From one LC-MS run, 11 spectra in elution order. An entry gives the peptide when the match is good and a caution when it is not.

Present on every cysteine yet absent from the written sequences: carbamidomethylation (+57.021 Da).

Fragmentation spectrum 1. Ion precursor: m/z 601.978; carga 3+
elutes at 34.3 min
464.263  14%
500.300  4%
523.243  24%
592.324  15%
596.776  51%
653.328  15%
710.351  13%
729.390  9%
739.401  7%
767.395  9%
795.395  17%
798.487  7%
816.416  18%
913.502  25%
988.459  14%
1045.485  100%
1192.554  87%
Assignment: TLGLNLFGGDSHQAAFR (prob. 0.99)
PTMs: none
Calculated mass: 1802.9064 Da
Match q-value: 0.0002
Precursor neutral mass: 1802.912 Da
What each peak is: y4 (464.26), y5 (592.32), y6 (729.39), y7 (816.42), y9 (988.46), y10 (1045.49), y10++ (523.24), y11 (1192.55), y11++ (596.78), y12++ (653.33), y13++ (710.35), y15++ (795.40)

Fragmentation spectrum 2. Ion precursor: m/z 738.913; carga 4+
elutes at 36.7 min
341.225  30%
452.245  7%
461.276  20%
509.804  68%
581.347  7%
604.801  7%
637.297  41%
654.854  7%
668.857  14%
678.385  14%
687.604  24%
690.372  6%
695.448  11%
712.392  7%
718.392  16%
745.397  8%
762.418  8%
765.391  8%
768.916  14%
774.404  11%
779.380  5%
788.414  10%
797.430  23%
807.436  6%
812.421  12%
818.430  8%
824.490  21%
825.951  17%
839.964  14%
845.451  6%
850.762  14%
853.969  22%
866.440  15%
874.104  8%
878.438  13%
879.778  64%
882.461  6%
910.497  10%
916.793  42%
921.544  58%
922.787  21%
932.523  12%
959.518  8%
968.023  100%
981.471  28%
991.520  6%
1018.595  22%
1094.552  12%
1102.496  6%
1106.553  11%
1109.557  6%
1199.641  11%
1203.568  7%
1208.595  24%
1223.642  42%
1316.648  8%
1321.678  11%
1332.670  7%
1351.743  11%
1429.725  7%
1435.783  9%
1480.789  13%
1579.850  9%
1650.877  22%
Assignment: NGIAVEKPIYNHVTGLLDPPELIQPPK (prob. 0.99)
PTMs: none
Calculated mass: 2951.6120 Da
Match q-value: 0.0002
Source protein: Phosphoribulokinase, chloroplastic (At1g32060, P25697)
Precursor neutral mass: 2951.623 Da
What each peak is: y3 (341.23), y6 (695.45), y7 (824.49), y8 (921.54), y8++ (461.28), y9 (1018.60), y9++ (509.80), b11 (1199.64), b12++ (668.86), b13 (1435.78), b13++ (718.39), b14++ (768.92), b15++ (797.43), b16++ (853.97), b18++ (968.02), b15-H2O++ (788.41), b16-NH3++ (845.45), b18-NH3++ (959.52), int(PPELIQ) (678.39)

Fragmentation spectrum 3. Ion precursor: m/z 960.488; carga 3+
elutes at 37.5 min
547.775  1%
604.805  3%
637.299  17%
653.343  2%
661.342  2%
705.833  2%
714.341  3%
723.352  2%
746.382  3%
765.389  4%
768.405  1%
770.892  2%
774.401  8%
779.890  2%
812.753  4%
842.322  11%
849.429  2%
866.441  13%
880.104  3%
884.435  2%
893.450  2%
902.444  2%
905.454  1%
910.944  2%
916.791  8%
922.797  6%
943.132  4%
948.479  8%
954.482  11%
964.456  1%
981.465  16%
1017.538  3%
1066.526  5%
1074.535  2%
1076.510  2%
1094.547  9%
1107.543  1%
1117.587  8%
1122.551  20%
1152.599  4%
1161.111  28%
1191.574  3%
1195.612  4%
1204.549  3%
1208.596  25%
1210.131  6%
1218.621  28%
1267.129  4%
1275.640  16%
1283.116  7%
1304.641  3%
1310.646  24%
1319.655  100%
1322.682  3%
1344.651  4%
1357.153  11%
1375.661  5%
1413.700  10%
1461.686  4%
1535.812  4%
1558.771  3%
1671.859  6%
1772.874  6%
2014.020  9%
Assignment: QGVEKMDGPPKFLMLNLNEIESSFR (prob. 0.60)
Precursor neutral mass: 2878.442 Da
What each peak is: y8 (981.47), y9 (1094.55), y9++ (547.78), y10 (1208.60), y10++ (604.81), y11++ (661.34), b14 (1558.77), b14++ (779.89), b15 (1671.86), b16++ (893.45), y10-NH3 (1191.57), y11-NH3 (1304.64), y13-H2O++ (774.40), b14-H2O++ (770.89), b16-H2O++ (884.44), b24-NH3++ (1344.65), precursor-H2O+++ (954.48)

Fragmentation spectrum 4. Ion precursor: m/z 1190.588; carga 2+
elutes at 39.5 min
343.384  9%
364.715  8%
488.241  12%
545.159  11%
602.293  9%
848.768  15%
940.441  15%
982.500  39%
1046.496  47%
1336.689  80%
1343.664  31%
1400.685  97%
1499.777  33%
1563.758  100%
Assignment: VGIFDADVYGPSLPTM(ox)VNPESR (prob. 0.90)
PTMs: oxidation on M16
Calculated mass: 2379.1417 Da
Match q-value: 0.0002
Source protein: Fe-S cluster assembly factor HCF101, chloroplastic (HCF101, Q6STH5)
Precursor neutral mass: 2379.161 Da
What each peak is: y4 (488.24), y5 (602.29), y9 (1046.50), y12 (1343.66), y13 (1400.69), y14 (1563.76), y9-CH4SO (982.50), y13-CH4SO (1336.69)

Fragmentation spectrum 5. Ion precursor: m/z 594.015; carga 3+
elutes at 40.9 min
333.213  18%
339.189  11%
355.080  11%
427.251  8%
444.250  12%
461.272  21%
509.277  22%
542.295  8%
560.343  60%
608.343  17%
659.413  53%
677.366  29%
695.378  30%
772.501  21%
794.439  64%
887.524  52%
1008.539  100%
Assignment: VPTPNVSVVDLVVQVSK (prob. 0.98)
PTMs: none
Calculated mass: 1779.0142 Da
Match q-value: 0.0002
Precursor neutral mass: 1779.023 Da
What each peak is: y3 (333.21), y4 (461.27), y5 (560.34), y6 (659.41), y7 (772.50), y8 (887.52), b5 (509.28), b6 (608.34), b7 (695.38), b8 (794.44), b10 (1008.54), y4-NH3 (444.25), b7-H2O (677.37)

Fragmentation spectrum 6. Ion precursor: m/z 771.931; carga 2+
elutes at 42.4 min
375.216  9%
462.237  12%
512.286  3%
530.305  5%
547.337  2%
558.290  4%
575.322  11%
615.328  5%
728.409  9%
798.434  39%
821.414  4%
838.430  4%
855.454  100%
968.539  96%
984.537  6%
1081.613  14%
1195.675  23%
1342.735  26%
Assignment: TVFNILGPMLNPAR (prob. 0.90)
PTMs: none
Calculated mass: 1541.8388 Da
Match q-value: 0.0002
Precursor neutral mass: 1541.847 Da
What each peak is: y7 (798.43), y8 (855.45), y9 (968.54), y11 (1195.68), y12 (1342.74), b4 (462.24), b5 (575.32), y8-NH3 (838.43), b5-NH3 (558.29)

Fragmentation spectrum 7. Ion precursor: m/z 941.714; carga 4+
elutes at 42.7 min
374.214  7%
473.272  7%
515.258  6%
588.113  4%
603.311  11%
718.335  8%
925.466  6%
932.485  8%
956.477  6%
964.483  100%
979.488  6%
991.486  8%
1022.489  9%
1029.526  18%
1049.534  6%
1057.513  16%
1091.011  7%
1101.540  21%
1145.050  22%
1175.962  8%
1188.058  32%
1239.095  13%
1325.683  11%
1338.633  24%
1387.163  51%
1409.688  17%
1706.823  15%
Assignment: FMDANVTLVPSITSSSADPSGRVDTWPTLDGELER (prob. 0.90)
PTMs: none
Calculated mass: 3762.8047 Da
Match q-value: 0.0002
Precursor neutral mass: 3762.827 Da
What each peak is: y5 (603.31), y6 (718.34), y8 (932.49), y9 (1029.53), y9++ (515.26), y17++ (964.48), y19++ (1057.51), y22++ (1188.06), y25++ (1338.63), y26++ (1387.16), b9 (991.49)

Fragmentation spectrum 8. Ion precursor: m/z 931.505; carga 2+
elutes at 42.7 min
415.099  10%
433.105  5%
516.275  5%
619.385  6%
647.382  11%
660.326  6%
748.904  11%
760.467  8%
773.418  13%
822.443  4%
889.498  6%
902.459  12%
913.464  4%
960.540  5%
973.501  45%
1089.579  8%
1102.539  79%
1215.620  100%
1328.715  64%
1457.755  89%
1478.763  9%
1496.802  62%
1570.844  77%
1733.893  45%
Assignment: KYIELLEAEIEELNR (prob. 0.99)
PTMs: none
Calculated mass: 1860.9833 Da
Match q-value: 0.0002
Precursor neutral mass: 1860.995 Da
What each peak is: y5 (660.33), y6 (773.42), y7 (902.46), y8 (973.50), y9 (1102.54), y10 (1215.62), y11 (1328.72), y12 (1457.76), y13 (1570.84), y14 (1733.89), b5 (647.38), b6 (760.47), b7 (889.50), b8 (960.54), b9 (1089.58), b4-H2O (516.28), a5 (619.39)

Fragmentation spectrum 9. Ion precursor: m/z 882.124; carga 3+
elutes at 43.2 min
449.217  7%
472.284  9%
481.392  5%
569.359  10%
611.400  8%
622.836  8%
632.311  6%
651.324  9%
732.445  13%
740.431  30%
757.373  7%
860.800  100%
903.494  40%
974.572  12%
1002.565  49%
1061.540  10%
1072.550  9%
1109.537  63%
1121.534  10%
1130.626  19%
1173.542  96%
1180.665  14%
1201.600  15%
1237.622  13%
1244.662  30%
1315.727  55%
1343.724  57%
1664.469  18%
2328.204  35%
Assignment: RDILLEYVQNVKPEFM(ox)EMFVK (prob. 0.50); or RDILLEYVQNVKPEFMEM(ox)FVK (prob. 0.40)
The fragments leave the site open.
Precursor neutral mass: 2643.350 Da
What each peak is under the best match: y9 (1173.54), y10++ (651.32), b6 (740.43), b7 (903.49), b8 (1002.57), b9 (1130.63), b10 (1244.66), b10++ (622.84), b11 (1343.72), y9-CH4SO (1109.54), a8 (974.57)

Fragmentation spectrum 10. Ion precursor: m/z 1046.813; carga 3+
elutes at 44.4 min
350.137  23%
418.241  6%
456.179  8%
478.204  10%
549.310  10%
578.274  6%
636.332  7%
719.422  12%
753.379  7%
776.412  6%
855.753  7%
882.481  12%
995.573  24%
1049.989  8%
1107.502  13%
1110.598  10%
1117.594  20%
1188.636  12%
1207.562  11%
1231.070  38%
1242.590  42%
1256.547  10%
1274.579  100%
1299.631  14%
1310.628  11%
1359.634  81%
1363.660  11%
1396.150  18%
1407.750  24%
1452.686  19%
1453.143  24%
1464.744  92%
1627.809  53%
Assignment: YADAGLSTFDM(ox)ADHYGPAEDLYGIFINR (prob. 0.90)
PTMs: oxidation on M11
Calculated mass: 3137.4077 Da
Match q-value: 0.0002
Precursor neutral mass: 3137.417 Da
What each peak is: y4 (549.31), y6 (719.42), y7 (882.48), y8 (995.57), y9 (1110.60), y12 (1407.75), y13 (1464.74), y14 (1627.81), y21++ (1231.07), y22++ (1274.58), y24++ (1359.63), y26++ (1452.69), b3 (350.14)

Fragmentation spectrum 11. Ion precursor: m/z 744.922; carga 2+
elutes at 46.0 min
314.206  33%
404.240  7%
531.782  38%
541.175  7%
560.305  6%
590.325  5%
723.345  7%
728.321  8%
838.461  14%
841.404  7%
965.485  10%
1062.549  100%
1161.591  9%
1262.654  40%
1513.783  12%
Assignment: LLSLPDFLDASIGK (prob. 0.90)
PTMs: none
Calculated mass: 1487.8235 Da
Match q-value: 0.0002
Precursor neutral mass: 1487.829 Da
What each peak is: y6 (590.33), y9 (965.49), y10 (1062.55), y10++ (531.78), y12 (1262.65), b3 (314.21)

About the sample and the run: Species sampled: Arabidopsis thaliana. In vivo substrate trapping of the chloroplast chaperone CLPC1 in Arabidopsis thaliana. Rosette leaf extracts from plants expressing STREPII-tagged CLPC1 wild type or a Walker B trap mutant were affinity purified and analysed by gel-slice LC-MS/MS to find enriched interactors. Conditions of this sample: material: rosette leaf, StrepTactin affinity eluate. For digestion, trypsin was used. Spectra were acquired on Q Exactive.